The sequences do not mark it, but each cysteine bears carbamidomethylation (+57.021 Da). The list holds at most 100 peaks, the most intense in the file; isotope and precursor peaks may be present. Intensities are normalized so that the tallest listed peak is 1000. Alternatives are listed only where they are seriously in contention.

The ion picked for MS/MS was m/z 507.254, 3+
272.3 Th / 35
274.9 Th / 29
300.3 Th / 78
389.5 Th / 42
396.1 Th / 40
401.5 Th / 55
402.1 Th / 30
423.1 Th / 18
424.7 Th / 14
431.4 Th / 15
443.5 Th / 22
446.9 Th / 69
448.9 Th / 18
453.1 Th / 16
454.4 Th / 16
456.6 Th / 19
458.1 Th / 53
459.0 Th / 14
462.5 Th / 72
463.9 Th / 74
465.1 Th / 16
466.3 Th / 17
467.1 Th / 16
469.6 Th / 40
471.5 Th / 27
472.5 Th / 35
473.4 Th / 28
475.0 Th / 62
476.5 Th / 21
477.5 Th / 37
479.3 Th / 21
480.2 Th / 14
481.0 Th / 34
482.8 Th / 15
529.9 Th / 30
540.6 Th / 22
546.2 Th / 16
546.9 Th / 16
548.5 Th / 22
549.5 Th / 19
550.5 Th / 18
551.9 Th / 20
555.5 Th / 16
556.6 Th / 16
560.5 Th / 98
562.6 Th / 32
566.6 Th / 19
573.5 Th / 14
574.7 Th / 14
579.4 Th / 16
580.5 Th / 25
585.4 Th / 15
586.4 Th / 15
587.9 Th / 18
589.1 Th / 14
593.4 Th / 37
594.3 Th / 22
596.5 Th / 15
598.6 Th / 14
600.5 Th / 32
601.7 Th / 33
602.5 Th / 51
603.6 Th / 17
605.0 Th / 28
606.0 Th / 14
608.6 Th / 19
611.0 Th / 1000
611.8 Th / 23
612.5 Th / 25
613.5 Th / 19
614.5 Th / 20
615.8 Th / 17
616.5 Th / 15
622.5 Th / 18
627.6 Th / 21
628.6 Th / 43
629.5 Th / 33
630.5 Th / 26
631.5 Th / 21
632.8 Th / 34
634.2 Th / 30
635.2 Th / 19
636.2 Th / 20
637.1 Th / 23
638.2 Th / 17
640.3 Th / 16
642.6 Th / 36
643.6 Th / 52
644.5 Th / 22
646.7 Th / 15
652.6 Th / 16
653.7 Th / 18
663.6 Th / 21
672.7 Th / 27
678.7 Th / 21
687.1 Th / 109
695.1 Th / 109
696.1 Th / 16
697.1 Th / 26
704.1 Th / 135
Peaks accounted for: 300.3 b2, 401.5 b3, 548.5 y5, 560.5 y10 2+, 611.0 y11 2+, 628.6 b5, 663.6 y6, 695.1 y12-H2O 2+, 704.1 y12 2+
Shortlist:
1. IWTNIDNDGSKTR, probability 0.99
Mods: none
Theoretical neutral mass: 1518.7427 Da
Explained intensity: 40%
Cleavages seen: 6 of 12
Source protein: Basigin (BSG, A0AAA9SSZ2)
Position in protein: 75-87
Observed mass: 1518.740 Da
Order not fixed by the main ion series: N4-I5, D6-N7, G9-R13

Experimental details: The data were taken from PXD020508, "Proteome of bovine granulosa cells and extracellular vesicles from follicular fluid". Source organism: Bos taurus. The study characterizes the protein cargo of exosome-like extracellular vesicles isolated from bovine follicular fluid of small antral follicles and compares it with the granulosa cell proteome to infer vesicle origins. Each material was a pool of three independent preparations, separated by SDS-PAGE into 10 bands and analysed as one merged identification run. Experimental condition: material: follicular fluid extracellular vesicles; setting: small antral follicles 3-6 mm; extract: SDS-PAGE 10 bands, in-gel trypsin digest. Enzyme: trypsin. Tandem mass spectra were obtained on LTQ Orbitrap Velos. Fragment m/z values are accurate only to about 0.5.